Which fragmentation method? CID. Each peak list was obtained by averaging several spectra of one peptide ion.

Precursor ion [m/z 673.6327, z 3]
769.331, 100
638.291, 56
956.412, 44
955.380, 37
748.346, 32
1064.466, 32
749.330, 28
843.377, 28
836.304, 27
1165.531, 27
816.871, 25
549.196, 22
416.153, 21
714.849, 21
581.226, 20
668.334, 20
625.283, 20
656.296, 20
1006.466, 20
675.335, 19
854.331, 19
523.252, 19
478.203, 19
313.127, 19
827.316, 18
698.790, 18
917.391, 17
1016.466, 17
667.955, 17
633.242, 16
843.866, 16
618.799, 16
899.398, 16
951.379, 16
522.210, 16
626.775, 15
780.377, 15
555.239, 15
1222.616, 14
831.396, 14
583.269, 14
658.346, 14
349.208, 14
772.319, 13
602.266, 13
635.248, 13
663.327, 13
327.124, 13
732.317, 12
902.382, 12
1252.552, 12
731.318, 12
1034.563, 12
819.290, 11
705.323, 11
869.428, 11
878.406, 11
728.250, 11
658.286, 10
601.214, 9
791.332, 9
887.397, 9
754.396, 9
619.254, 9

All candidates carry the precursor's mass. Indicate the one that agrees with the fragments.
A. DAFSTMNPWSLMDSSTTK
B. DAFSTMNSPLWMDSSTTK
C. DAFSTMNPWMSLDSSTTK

Pick B, DAFSTMNSPLWMDSSTTK.

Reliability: almost certain, 99%
Peak labels: 349.21 = y_3, 523.25 = y_5, 638.29 = y_6, 769.33 = y_7, 955.38 = y_8, 478.20 = y_8(2+), 1165.53 = y_10, 583.27 = y_10(2+), 1252.55 = y_11, 626.78 = y_11(2+), 749.33 = y_13(2+), 843.38 = y_15(2+), 522.21 = b_5, 854.33 = b_8, 951.38 = b_9, 1064.47 = b_10, 791.33 = y_14-17(2+), 635.25 = b_6-18, 836.30 = b_8-18, 667.96 = p-17(3+), 843.87 = y_15(2+) isotope